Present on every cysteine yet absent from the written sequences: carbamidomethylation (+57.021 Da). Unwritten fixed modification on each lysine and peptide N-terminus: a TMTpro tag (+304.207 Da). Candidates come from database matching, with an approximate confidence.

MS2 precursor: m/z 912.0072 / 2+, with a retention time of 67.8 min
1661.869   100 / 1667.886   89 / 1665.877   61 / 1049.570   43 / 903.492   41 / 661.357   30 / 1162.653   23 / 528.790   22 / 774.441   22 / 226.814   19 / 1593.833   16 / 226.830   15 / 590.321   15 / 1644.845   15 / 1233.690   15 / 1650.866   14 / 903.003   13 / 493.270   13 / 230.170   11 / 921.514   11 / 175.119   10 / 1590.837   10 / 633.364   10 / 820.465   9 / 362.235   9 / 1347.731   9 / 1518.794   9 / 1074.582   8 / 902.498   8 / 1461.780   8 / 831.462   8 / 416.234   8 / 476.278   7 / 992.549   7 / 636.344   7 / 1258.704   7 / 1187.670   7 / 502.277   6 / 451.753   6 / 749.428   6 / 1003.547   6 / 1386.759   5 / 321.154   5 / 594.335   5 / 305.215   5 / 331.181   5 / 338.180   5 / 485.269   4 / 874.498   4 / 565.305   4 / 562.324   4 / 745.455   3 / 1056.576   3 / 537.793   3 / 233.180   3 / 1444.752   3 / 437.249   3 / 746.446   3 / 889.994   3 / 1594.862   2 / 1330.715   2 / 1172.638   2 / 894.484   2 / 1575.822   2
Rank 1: GNNALGATALAQVYR, confident, 99%
PTMs: only the fixed ones | Elemental formula: C73[13C]7H132N22[15N]2O24 | Error: -1.3 ppm | Matched intensity: 46% | Measured neutral mass: 1822.000 Da
Ions assigned: 1049.570 is y10, 903.492 is prec-NH3 2+, 661.357 is b4, 1162.653 is y11, 774.441 is b5, 590.321 is b3, 1233.690 is y12, 903.003 is prec-H2O 2+, 921.514 is y8, 175.119 is y1, 633.364 is a4, 820.465 is y7, 362.235 is b1, 1347.731 is y13, 1074.582 is b9, 902.498 is b7, 1461.780 is y14, 831.462 is b6, 476.278 is b2, 992.549 is y9, 636.344 is y5, 1258.704 is b11, 1187.670 is b10, 749.428 is y6, 1003.547 is b8, 1386.759 is b12, 321.154 is y2-NH3, 305.215 is whole tag, 338.180 is y2, 874.498 is a7, 565.305 is y4, 562.324 is a3, 1056.576 is b9-H2O, 1444.752 is y14-NH3, 437.249 is y3, 746.446 is a5, 1330.715 is y13-NH3

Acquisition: Proteins were proteolysed with trypsin. Acquisition instrument: Orbitrap Fusion Lumos.